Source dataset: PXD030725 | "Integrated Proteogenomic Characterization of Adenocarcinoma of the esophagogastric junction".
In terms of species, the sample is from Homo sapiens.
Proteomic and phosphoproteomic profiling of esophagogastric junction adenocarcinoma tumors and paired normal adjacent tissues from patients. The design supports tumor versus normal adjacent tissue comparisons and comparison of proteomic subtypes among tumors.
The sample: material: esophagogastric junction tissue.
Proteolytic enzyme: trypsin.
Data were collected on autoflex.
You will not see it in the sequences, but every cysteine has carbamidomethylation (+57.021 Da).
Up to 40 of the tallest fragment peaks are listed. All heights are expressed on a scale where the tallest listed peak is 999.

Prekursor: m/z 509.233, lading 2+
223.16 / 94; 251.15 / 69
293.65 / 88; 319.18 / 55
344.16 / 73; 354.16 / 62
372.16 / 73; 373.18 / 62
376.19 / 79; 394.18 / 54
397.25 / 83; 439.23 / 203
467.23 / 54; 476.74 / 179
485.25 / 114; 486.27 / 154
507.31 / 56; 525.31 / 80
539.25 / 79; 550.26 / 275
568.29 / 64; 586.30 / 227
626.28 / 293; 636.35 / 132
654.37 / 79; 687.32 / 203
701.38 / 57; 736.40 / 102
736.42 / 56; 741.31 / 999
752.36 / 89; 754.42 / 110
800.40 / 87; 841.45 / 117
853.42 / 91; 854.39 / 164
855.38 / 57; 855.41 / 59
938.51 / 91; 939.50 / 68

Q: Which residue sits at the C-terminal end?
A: Arginine, R.

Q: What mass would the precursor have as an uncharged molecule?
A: The neutral mass is 1016.451 Da, from (m/z − 1.00728) × 2.

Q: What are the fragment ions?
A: 539.25 -> y4, 626.28 -> y5, 741.31 -> y6, 854.39 -> y7

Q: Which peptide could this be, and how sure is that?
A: {"YIDSYNSR": "99%"}
Probably mixed in: FSHITPSTQQHLK, 3+, precursor 508.60. Ions: 372.16 -> b3, 485.25 -> b4, 525.31 -> y4, 586.30 -> b5, 754.42 -> y6, 841.45 -> y7, 938.51 -> y8